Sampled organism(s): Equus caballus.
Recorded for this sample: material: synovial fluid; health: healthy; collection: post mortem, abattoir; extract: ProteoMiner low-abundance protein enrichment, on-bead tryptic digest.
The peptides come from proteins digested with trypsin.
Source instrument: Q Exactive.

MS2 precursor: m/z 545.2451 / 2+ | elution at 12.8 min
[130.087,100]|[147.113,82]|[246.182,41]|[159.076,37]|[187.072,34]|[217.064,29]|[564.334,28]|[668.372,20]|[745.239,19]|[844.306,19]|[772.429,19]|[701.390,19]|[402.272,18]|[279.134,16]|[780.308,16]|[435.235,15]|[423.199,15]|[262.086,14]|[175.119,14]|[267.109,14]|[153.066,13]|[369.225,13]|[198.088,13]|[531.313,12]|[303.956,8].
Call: M(ox)NC(cam)HEGVVK, 0.99
Elemental formula: C43H72N14O15S2
Precursor error: +1.2 ppm
Intensity explained: 72%
Explained peaks:
ion	m/z
y1	147.113
y2	246.182
y4	402.272
y5	531.313
y6	668.372
b2	262.086
b6	745.239
b7	844.306
y1-17	130.087
b2-64	198.088
b7-64	780.308
internal EG-28	159.076
internal EG	187.072
internal HE	267.109
internal HEGV	423.199